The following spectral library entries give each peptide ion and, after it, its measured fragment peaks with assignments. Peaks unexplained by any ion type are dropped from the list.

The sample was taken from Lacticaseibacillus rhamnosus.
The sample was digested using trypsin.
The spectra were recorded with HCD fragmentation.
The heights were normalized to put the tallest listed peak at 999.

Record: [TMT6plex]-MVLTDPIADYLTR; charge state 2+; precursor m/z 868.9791
#1 136.076 | 54 = Y immonium
#2 158.093 | 26 = y1-NH3
#3 175.119 | 150 = y1
#4 183.149 | 25 = PI-CO internal
#5 211.144 | 19 = PI internal
#6 230.170 | 239 = tag ion
#7 259.140 | 46 = y2-NH3
#8 276.167 | 23 = y2
#9 333.216 | 117 = a1
#10 350.136 | 19 = ADY internal
#11 361.211 | 328 = b1
#12 372.221 | 18 = y3-NH3
#13 389.252 | 16 = y3
#14 397.208 | 69 = DPIA internal
#15 432.284 | 62 = a2
#16 460.280 | 282 = b2
#17 535.287 | 22 = y4-NH3
#18 545.364 | 22 = a3
#19 552.315 | 497 = y4
#20 573.364 | 175 = b3
#21 667.341 | 30 = y5
#22 674.412 | 92 = b4
#23 738.385 | 20 = y6
#24 771.427 | 32 = b5-H2O
#25 789.439 | 765 = b5
#26 859.970 | 34 = precursor-H2O(2+)
#27 886.487 | 32 = b6
#28 930.502 | 26 = y8-H2O
#29 948.516 | 999 = y8
#30 999.575 | 42 = b7
#31 1063.545 | 57 = y9
#32 1070.614 | 26 = b8
#33 1164.588 | 85 = y10
#34 1185.641 | 168 = b9
#35 1277.671 | 135 = y11
#36 1348.709 | 20 = b10
#37 1349.707 | 28 = b10 M+1
#38 1376.737 | 105 = y12
Chance of being right: 0.99

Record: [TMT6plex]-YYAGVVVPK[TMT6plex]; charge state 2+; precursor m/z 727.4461
#1 230.170 | 453 = tag ion
#2 365.238 | 127 = a1
#3 376.277 | 88 = y1
#4 393.234 | 270 = b1
#5 473.328 | 999 = y2
#6 528.304 | 87 = a2
#7 556.298 | 200 = b2
#8 572.398 | 198 = y3
#9 627.331 | 178 = b3
#10 671.467 | 170 = y4
#11 684.354 | 99 = b4
#12 783.421 | 312 = b5
#13 882.492 | 347 = b6
#14 898.593 | 76 = y7
#15 981.564 | 256 = b7
#16 1061.659 | 89 = y8
Chance of being right: 0.99

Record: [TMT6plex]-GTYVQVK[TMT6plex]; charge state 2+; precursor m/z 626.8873
#1 230.170 | 999 = tag ion
#2 259.197 | 49 = a1
#3 287.192 | 197 = b1
#4 360.243 | 104 = a2
#5 376.276 | 570 = y1
#6 388.239 | 183 = b2
#7 475.345 | 205 = y2
#8 523.307 | 60 = a3
#9 551.301 | 305 = b3
#10 586.378 | 80 = y3-NH3
#11 603.403 | 328 = y3
#12 617.881 | 173 = precursor-H2O(2+)
#13 622.378 | 81 = a4
#14 650.370 | 344 = b4
#15 702.472 | 167 = y4
#16 778.431 | 370 = b5
#17 849.501 | 71 = a6
#18 865.533 | 133 = y5
#19 877.499 | 260 = b6
#20 966.585 | 91 = y6
Chance of being right: 0.99

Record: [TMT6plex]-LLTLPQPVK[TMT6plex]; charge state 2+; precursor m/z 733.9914
#1 226.119 | 74 = PQ internal
#2 230.170 | 439 = tag ion
#3 315.260 | 144 = a1
#4 343.255 | 362 = b1
#5 376.276 | 351 = y1
#6 399.258 | 23 = y5(2+)
#7 428.344 | 46 = a2
#8 456.338 | 310 = b2
#9 475.344 | 25 = y2
#10 529.391 | 21 = a3
#11 539.376 | 107 = b3-H2O
#12 557.386 | 601 = b3
#13 572.397 | 705 = y3
#14 642.472 | 96 = a4
#15 652.460 | 140 = b4-H2O
#16 670.471 | 559 = b4
#17 683.431 | 30 = y4-NH3
#18 700.455 | 29 = y4
#19 724.988 | 39 = precursor-H2O(2+)
#20 767.523 | 40 = b5
#21 797.509 | 999 = y5
#22 867.587 | 31 = a6
#23 895.583 | 174 = b6
#24 910.595 | 114 = y6
#25 1011.640 | 172 = y7
#26 1091.704 | 49 = b8
#27 1124.728 | 125 = y8
Chance of being right: 0.99

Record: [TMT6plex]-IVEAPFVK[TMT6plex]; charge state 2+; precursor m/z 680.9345
#1 169.097 | 16 = AP internal
#2 229.119 | 21 = VE internal
#3 230.170 | 897 = tag ion
#4 245.128 | 30 = PF internal
#5 300.155 | 16 = VEA internal
#6 315.259 | 411 = a1
#7 343.254 | 668 = b1
#8 360.237 | 15 = y4(2+)
#9 376.276 | 489 = y1
#10 414.327 | 45 = a2
#11 442.323 | 321 = b2
#12 475.345 | 165 = y2
#13 543.371 | 86 = a3
#14 571.366 | 676 = b3
#15 614.407 | 83 = a4
#16 622.414 | 49 = y3
#17 642.403 | 607 = b4
#18 671.927 | 58 = precursor-H2O(2+)
#19 672.429 | 65 = precursor-H2O(2+) M+1
#20 719.466 | 999 = y4
#21 739.455 | 49 = b5
#22 790.503 | 397 = y5
#23 858.529 | 19 = a6
#24 886.524 | 133 = b6
#25 901.532 | 77 = y6-H2O
#26 919.544 | 272 = y6
#27 957.596 | 40 = a7
#28 985.594 | 189 = b7
#29 1018.614 | 431 = y7
Chance of being right: 0.99